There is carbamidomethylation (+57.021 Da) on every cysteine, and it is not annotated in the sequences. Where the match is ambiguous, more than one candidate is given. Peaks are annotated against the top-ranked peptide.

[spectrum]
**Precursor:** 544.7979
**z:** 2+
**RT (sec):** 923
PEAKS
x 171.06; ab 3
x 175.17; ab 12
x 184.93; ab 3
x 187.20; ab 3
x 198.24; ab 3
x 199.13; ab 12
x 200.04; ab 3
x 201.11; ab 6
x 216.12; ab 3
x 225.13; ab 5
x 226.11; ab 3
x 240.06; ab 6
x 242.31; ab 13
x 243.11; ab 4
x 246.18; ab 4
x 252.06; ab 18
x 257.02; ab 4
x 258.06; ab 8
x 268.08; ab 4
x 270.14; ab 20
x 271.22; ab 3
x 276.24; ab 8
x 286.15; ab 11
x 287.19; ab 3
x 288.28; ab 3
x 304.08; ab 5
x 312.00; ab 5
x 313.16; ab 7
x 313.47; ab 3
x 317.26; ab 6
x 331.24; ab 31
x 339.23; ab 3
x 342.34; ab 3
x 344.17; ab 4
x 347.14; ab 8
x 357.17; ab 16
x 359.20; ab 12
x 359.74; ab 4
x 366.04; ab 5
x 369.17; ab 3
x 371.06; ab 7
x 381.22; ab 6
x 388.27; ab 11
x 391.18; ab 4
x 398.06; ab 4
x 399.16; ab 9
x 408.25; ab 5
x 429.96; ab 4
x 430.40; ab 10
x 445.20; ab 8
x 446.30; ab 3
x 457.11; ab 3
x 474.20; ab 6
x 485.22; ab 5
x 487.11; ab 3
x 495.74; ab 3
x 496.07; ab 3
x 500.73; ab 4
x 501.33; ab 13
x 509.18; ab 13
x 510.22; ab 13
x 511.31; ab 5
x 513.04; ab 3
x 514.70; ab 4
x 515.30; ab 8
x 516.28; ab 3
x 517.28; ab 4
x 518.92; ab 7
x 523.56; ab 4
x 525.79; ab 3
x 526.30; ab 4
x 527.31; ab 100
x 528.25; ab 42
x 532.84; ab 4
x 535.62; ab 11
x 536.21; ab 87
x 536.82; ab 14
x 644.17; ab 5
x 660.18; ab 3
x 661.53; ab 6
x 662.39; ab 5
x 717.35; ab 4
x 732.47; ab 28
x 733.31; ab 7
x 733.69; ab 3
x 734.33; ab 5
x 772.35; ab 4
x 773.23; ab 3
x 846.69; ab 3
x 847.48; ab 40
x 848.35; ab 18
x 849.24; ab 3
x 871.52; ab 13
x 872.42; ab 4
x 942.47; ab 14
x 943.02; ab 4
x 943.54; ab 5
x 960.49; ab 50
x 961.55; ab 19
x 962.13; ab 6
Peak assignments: y3 +VAK 317.26, y4 +Q 445.20, y6^2+ +SE 331.24, y7 +A 732.47, y8 +D 847.48, y9 +L 960.49, b2 +KL 242.31, b3 +D 357.17, b5 +AS 515.30, b7 +EQ 772.35, b8 +V 871.52, b9 +A 942.47, b2-NH3 225.13, b3-H2O 339.23, p-H2O^2+ 536.21, y4 isotope 446.30, b5 isotope 516.28, y7 isotope 733.31, b7 isotope 773.23, y8 isotope 848.35, b8 isotope 872.42, y9 isotope 961.55
Best hit: KLDASEQVAK [confident]
Chemical formula: C46H81N13O17
Monoisotopic mass: 1087.5873 Da
Precursor mass error: -5.6 ppm
Bond coverage: 9 of 9
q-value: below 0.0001
Protein match: Saccharopine dehydrogenase NADP binding domain-containing protein (AB1Y20_020241, A0AB34JU40)
Position in protein: 158-167
Measured neutral mass: 1087.581 Da
Stretches of unproven order: none

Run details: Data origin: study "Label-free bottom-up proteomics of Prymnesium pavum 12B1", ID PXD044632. Biological source: Prymnesium parvum. Recorded for this sample: strain: 12B1; material: lyophilized cell pellet; extract: tryptic peptides (urea/SDS lysate). The proteins were cleaved with trypsin. The mass spectrometer used was Orbitrap Fusion, with CID as the fragmentation method. Fragment masses are of low resolution, good to about 0.5 m/z.